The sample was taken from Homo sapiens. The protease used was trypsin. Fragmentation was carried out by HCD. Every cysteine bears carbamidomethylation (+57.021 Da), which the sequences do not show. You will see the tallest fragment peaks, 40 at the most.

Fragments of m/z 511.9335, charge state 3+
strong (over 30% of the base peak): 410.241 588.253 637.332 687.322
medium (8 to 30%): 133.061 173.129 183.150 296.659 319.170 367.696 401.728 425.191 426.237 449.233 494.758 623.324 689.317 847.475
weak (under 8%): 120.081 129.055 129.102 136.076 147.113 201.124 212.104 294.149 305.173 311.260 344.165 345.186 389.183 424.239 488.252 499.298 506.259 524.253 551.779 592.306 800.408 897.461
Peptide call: TPVQPNPIVYMM(ox)K (95%)
Modifications: oxidation on M12
Share of listed intensity explained: 62%
Organism: Homo sapiens
Precursor neutral mass: 1532.779 Da
Fragment assignments:
y1+ 147.113
y2+ 294.149
y3+ 425.191
y4+ 588.253
y5+ 687.322
y5++ 344.165
y6+ 800.408
y7+ 897.461
y7++ 449.233
y8++ 506.259
b4+ 426.237
b6+ 637.332
b8+ 847.475
y1-H2O+ 129.102
y4-CH4SO+ 524.253
y5-CH4SO+ 623.324
internal PN 212.104
Imm-Y 136.076